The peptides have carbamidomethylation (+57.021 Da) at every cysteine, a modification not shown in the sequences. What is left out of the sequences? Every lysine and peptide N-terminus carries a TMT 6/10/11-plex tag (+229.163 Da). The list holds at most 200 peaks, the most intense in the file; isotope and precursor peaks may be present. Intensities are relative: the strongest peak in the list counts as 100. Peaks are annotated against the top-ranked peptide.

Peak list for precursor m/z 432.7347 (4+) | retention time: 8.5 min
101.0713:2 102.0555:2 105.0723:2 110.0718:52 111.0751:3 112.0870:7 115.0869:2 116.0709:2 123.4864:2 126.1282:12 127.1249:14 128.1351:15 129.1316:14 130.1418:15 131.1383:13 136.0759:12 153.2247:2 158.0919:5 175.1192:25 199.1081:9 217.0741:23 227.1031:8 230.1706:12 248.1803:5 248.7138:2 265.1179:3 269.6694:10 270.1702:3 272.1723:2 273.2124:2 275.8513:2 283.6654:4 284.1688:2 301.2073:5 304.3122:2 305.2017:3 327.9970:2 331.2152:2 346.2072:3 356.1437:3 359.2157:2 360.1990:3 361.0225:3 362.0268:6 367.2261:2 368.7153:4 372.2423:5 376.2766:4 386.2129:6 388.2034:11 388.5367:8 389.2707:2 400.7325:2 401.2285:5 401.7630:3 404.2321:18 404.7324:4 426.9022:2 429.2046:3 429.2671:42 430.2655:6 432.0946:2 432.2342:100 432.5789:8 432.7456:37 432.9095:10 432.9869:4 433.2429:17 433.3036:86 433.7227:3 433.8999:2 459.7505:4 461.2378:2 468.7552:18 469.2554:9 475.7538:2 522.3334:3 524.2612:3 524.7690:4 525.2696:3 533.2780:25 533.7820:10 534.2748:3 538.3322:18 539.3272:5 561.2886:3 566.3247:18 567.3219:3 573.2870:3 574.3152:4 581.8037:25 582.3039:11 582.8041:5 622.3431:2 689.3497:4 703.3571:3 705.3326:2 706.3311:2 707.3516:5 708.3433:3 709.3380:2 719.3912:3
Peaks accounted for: 175.1192 = y1 +R, 386.2129 = y3 +PN, 368.7153 = y6²⁺ +PPR, 404.2321 = y7²⁺ +A, 468.7552 = y8²⁺ +E, 533.2780 = y9²⁺ +E, 581.8037 = y10²⁺ +P, 388.2034 = y10³⁺, 301.2073 = b1 +A, 372.2423 = b2 +A, 429.2671 = b3 +G, 566.3247 = b4 +H, 283.6654 = b4²⁺, 461.2378 = b7²⁺ +PEE, 158.0919 = y1-NH3, 622.3431 = y5-NH3, 719.3912 = y6-NH3, 360.1990 = y6-NH3²⁺, 459.7505 = y8-H2O²⁺, 524.7690 = y9-NH3²⁺, 573.2870 = y10-NH3²⁺, 273.2124 = a1, 538.3322 = a4, 199.1081 = int PE-CO, 227.1031 = int PE, 356.1437 = int PEE, 102.0555 = imm E, 110.0718 = imm H, 112.0870 = imm R-NH3, 230.1706 = tag ion, 126.1282 = reporter, 127.1249 = reporter, 128.1351 = reporter, 129.1316 = reporter, 130.1418 = reporter, 131.1383 = reporter, 111.0751 = imm H+i, 284.1688 = b4²⁺+i, 388.5367 = y10³⁺+i, 404.7324 = y7²⁺+i, 469.2554 = y8²⁺+i, 525.2696 = y9-NH3²⁺+i, 533.7820 = y9²⁺+i, 582.3039 = y10²⁺+i, 582.8041 = y10²⁺+2i
First choice: AAGHPEEAPPRPNR (prob. 99%)
Mods: only the fixed ones
Calculated monoisotopic mass: 1726.9066 Da
Mass error: +1.8 ppm
Intensity explained: 52%
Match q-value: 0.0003
Observed mass: 1726.910 Da
Residues the ladder does not order: P9-R11, P12-N13

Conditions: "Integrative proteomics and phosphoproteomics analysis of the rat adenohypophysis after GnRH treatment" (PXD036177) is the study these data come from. The analysed material came from Rattus norvegicus. Sample details: material: adenohypophysis; multiplexed conditions: negative control and GnRH (gonadorelin) treated. Proteins were digested with trypsin. Peptides were fragmented with HCD and the spectra were recorded on Q Exactive HF.